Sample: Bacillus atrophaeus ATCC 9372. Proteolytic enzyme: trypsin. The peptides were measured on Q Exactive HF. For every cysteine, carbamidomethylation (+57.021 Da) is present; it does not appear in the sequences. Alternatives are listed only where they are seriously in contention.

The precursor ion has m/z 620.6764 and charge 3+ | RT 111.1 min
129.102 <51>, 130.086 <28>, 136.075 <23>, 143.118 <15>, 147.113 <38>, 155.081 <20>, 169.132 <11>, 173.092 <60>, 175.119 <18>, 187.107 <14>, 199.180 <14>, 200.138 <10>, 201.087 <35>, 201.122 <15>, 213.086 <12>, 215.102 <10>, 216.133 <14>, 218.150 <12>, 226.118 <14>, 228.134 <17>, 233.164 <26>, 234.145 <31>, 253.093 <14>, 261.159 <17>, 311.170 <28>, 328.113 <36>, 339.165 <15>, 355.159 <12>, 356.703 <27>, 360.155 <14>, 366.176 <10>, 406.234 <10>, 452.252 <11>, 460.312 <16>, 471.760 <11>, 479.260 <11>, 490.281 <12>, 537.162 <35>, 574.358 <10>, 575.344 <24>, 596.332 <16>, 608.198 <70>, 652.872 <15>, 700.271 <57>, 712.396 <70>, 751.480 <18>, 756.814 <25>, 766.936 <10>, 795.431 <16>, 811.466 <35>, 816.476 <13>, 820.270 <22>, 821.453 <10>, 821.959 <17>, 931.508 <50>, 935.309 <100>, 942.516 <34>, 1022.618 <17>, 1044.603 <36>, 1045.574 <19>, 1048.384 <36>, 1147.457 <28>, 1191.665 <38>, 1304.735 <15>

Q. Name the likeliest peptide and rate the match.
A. AEQGGIIFIDEIDKIAK
Reliability: 0.99

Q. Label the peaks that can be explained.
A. a2 173.092 | y1-H2O 129.102 | y8 931.508 | y10 1191.665 | y1 147.113 | y9 1044.603 | b2 201.087 | y1-NH3 130.086 | y15-NH3++ 821.959 | int GGI 228.134 | y10++ 596.332 | y11++ 652.872 | y2-NH3 201.122 | y11 1304.735 | y7 816.476 | y2 218.150 | y15-H2O++ 821.453 | y5 574.358 | y2-H2O 200.138